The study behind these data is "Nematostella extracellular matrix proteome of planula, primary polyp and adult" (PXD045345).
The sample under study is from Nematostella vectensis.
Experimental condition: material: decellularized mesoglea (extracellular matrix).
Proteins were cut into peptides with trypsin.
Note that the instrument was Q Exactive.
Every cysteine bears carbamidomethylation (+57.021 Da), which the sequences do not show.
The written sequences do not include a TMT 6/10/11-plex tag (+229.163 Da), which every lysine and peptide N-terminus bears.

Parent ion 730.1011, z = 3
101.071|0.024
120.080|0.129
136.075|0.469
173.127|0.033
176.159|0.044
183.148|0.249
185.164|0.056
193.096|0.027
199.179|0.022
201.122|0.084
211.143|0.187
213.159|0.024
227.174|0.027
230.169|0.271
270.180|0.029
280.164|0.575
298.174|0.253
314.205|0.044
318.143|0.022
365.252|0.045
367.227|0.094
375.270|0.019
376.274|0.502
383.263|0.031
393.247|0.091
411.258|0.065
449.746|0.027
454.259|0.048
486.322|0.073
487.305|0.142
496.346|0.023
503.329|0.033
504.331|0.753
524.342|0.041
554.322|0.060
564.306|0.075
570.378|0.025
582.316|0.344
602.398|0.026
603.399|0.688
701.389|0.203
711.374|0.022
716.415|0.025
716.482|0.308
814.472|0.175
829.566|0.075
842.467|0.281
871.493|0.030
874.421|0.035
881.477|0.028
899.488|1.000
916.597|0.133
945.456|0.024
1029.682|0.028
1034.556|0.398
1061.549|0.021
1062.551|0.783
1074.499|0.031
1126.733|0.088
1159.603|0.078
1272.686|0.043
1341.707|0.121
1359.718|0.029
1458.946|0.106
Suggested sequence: HSQFIGYPLSLLVQK
Match probability: 99%
Theoretical neutral mass: 2187.2822 Da | Error: -0.3 ppm | Cleavages seen: 13 of 14 | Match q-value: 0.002 | Precursor neutral mass: 2187.281 Da | Residues the ladder does not order: F4-I5
What each peak is: 376.274 is y(1), 504.331 is y(2), 603.399 is y(3), 716.482 is y(4), 829.566 is y(5), 916.597 is y(6), 1029.682 is y(7), 1126.733 is y(8), 367.227 is b(1), 454.259 is b(2), 582.316 is b(3), 842.467 is b(5), 899.488 is b(6), 1062.551 is b(7), 1159.603 is b(8), 1272.686 is b(9), 1359.718 is b(10), 486.322 is y(2)-H2O, 487.305 is y(2)-NH3, 564.306 is b(3)-H2O, 711.374 is b(4)-H2O, 881.477 is b(6)-H2O, 1341.707 is b(10)-H2O, 554.322 is a(3), 814.472 is a(5), 871.493 is a(6), 1034.556 is a(7), 173.127 is int LS-CO, 183.148 is int PL-CO, 185.164 is int LV-CO, 199.179 is int LL-CO, 201.122 is int LS, 211.143 is int PL, 213.159 is int LV, 227.174 is int LL, 280.164 is int PLS-H2O, 298.174 is int PLS, 314.205 is int LSL, 318.143 is int GYP, 411.258 is int PLSL, 524.342 is int PLSLL, 101.071 is immonium Q, 120.080 is immonium F, 136.075 is immonium Y, 230.169 is whole tag